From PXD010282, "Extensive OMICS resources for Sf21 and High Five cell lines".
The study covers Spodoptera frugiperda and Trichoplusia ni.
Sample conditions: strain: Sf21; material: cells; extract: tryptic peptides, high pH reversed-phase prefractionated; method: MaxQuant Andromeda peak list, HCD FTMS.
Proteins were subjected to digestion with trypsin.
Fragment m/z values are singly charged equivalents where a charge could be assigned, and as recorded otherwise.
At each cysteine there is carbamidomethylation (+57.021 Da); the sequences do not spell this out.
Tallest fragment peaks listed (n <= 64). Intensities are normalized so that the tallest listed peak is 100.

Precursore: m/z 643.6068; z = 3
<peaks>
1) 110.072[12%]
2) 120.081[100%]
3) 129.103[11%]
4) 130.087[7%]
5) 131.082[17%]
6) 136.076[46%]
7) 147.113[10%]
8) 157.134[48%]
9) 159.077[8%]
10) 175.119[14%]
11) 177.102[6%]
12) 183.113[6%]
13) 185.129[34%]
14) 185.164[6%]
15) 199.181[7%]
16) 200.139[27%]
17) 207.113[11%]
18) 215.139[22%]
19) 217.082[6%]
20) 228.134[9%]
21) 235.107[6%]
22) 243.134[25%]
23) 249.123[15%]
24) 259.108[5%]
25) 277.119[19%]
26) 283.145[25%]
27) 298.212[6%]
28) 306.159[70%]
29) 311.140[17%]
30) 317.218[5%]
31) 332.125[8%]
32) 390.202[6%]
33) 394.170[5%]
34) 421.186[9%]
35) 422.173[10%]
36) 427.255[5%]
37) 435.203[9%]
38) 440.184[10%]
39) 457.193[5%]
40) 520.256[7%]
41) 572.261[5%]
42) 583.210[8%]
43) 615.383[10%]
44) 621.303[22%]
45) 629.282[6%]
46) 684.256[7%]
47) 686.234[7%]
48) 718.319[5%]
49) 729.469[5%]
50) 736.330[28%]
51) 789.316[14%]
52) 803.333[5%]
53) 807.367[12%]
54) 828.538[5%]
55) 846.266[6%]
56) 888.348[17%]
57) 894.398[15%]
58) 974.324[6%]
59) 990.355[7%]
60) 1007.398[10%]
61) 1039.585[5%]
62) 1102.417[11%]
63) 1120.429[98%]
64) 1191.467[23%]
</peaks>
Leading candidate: TDNHDTFGFSADTVDMR
ID confidence: 0.99
Next best: n/a
PTMs: none
Calculated monoisotopic mass: 1927.8007 Da
Explained intensity: 33%
Cleavages seen: 12 of 16
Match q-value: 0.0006
Observed mass: 1927.799 Da
What each peak is:
ion	m/z
y1	175.12
y2	306.16
y3	421.19
y4	520.26
y5	621.30
y6	736.33
y7	807.37
y8	894.40
b2	217.08
b5	583.21
b6	684.26
b8	888.35
y6-H2O	718.32
b15-H2O++	803.33
immonium H	110.07
immonium F	120.08